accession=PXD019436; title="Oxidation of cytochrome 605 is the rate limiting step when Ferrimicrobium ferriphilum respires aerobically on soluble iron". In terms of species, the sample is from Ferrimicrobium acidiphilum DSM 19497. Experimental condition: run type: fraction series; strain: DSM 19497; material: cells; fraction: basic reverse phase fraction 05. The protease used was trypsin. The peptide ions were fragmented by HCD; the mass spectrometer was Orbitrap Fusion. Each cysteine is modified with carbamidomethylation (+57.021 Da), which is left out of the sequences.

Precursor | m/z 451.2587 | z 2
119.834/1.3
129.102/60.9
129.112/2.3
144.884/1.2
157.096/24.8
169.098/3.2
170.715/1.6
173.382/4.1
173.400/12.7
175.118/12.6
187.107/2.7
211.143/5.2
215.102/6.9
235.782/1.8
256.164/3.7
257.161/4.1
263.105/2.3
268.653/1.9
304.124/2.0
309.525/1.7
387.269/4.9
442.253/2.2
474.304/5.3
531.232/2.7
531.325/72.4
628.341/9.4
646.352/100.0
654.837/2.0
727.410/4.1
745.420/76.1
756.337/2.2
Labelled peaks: 175.118 = y1 | 387.269 = y3 | 474.304 = y4 | 531.325 = y5 | 646.352 = y6 | 745.420 = y7 | 157.096 = b2 | 256.164 = b3 | 628.341 = b7 | 727.410 = b8 | 257.161 = y2-NH3 | 129.102 = a2 | 442.253 = p-H2O++ | 187.107 = internal VD-CO | 215.102 = internal VD | 129.112 = Imm-R
Top candidate: GVVDGSLVR
Certainty: near certain
Other candidates: n/a
Mods: none | Elemental formula: C38H68N12O13 | Mass error: -0.0 ppm | Intensity explained: 90% | Protein: Putative formate dehydrogenase (FEAC_13830, A0A0D8FUU6) | Location: 865-873 | Protein's organism: Ferrimicrobium acidiphilum | Precursor neutral mass: 900.503 Da | Order taken from the database: G1-V2